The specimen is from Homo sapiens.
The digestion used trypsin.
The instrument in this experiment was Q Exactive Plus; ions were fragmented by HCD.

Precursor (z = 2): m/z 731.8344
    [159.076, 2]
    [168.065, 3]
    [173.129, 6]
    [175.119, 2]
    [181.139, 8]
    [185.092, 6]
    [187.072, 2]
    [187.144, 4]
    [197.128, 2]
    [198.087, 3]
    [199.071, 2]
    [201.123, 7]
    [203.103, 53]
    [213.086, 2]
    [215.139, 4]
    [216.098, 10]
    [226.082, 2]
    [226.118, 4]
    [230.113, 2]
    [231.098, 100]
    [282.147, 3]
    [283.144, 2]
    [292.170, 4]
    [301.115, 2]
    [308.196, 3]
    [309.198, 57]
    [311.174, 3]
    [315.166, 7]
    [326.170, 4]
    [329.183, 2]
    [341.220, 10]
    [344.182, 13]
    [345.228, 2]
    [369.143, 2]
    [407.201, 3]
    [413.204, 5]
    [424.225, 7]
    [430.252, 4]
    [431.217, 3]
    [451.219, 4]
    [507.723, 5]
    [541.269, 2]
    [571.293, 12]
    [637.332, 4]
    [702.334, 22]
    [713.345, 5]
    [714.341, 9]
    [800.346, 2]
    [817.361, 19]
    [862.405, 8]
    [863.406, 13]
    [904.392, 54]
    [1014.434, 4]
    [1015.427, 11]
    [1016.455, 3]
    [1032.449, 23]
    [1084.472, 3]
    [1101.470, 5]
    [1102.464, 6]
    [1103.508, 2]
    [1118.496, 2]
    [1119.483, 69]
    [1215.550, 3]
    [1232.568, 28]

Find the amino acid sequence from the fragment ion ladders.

Charge 2+ and m/z 731.8344 put the neutral mass of the precursor at 1461.654 Da.

The y series is read from the C-terminus and starts from water plus a proton (19.018):
y1 181.139: +162.121 = R(+6.02)
y2 309.198: +128.059 = Q
y3 424.225: +115.027 = D
y4 571.293: +147.068 = F
y5 702.334: +131.041 = M
y6 817.361: +115.027 = D
y7 904.392: +87.031 = S
y8 1032.449: +128.057 = Q
y9 1119.483: +87.034 = S
y10 1232.568: +113.085 = L/I
Mass difference, last y ion to MH+: 230.09 = a gap consistent with E + T, or M + V

Series: b; read from: N-terminus; start: a proton (1.007):
b2 231.098: +230.091 = a gap consistent with E + T, or M + V
b3 344.182: +113.084 = L/I
b4 431.217: +87.035 = S

These singly charged ions give only part of the sequence: <230.091>LSQSDMFDQR(+6.02). I and L are not distinguished.

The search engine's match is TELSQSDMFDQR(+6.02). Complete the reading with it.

230.091 Da is TE, whose residues add up to 230.090.
Peptide mass: 1461.650 Da (calculated).

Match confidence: very strong, 99%
Annotated peaks:
* 181.139 = y1
* 309.198 = y2
* 424.225 = y3
* 571.293 = y4
* 702.334 = y5
* 817.361 = y6
* 904.392 = y7
* 1032.449 = y8
* 1119.483 = y9
* 1232.568 = y10
* 231.098 = b2
* 344.182 = b3
* 431.217 = b4
* 292.170 = y2-NH3
* 407.201 = y3-NH3
* 1014.434 = y8-H2O
* 1015.427 = y8-NH3
* 507.723 = y8-H2O 2+
* 1101.470 = y9-H2O
* 1102.464 = y9-NH3
* 1215.550 = y10-NH3
* 213.086 = b2-H2O
* 326.170 = b3-H2O
* 413.204 = b4-H2O
* 203.103 = a2
* 173.129 = internal LS-CO
* 198.087 = internal SQ-H2O
* 201.123 = internal LS
* 216.098 = internal SQ
* 311.174 = internal LSQ-H2O
* 329.183 = internal LSQ